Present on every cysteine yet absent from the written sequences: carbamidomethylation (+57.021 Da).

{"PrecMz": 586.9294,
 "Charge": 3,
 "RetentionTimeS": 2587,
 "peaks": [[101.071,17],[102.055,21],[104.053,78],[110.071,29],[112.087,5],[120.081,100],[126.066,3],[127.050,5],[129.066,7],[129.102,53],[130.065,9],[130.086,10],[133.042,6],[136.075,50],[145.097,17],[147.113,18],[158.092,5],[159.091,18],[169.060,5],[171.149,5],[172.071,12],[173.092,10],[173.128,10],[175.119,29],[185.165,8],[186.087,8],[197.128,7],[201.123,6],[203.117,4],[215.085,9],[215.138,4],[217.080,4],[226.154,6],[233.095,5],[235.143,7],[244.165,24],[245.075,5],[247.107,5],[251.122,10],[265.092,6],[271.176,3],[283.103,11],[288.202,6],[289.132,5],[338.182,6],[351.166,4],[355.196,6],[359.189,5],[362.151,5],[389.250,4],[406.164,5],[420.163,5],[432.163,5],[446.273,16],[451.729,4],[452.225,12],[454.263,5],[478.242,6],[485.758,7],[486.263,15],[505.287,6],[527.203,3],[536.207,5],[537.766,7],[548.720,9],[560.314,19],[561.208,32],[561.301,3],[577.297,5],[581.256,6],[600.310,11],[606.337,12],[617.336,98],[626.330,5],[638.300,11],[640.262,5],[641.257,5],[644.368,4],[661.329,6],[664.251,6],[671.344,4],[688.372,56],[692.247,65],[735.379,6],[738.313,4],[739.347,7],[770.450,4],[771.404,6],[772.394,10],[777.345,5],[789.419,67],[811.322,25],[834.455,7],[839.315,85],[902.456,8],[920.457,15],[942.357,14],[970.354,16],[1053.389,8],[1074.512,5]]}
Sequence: CRDEMFMTAGNGTIR
Confidence: 99%
Modified residues: only the fixed ones
Molecular formula: C70H115N23O24S3
Calculated mass: 1757.7647 Da
Mass error: +0.9 ppm
Intensity explained: 66%
Cleavages seen: 12 of 14
Neutral mass: 1757.766 Da
Stretches of unproven order: C1-D3
Annotation: {"internal AG-CO": 101.071, "Imm-E": 102.055, "Imm-M": 104.053, "Imm-R-NH3": 112.087, "Imm-F": 120.081, "internal AG": 129.066, "a1": 133.042, "internal TA-CO": 145.097, "y1-NH3": 158.092, "internal GN": 172.071, "internal TA": 173.092, "y1": 175.119, "internal TI-H2O": 197.128, "internal MT-H2O": 215.085, "internal TI": 215.138, "internal DE-CO": 217.080, "internal MT": 233.095, "internal DE": 245.075, "y2-NH3": 271.176, "y2": 288.202, "y3": 389.250, "b6^2+": 420.163, "b3": 432.163, "y4": 446.273, "y9-H2O^2+": 451.729, "y9-NH3^2+": 452.225, "b8-H2O^2+": 527.203, "b8^2+": 536.207, "y5": 560.314, "b4": 561.208, "parent-NH3^3+": 581.256, "y6-NH3": 600.310, "y6": 617.336, "a5": 664.251, "y7-NH3": 671.344, "y7": 688.372, "b5": 692.247, "y8-H2O": 771.404, "y8-NH3": 772.394, "y8": 789.419, "a6": 811.322, "b6": 839.315, "y9-H2O": 902.456, "y9": 920.457, "a7": 942.357, "b7": 970.354, "b8-H2O": 1053.389}

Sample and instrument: Organism: Homo sapiens. The sample: material: ejaculated spermatozoa. The digest was prepared with trypsin. Fragmentation | HCD.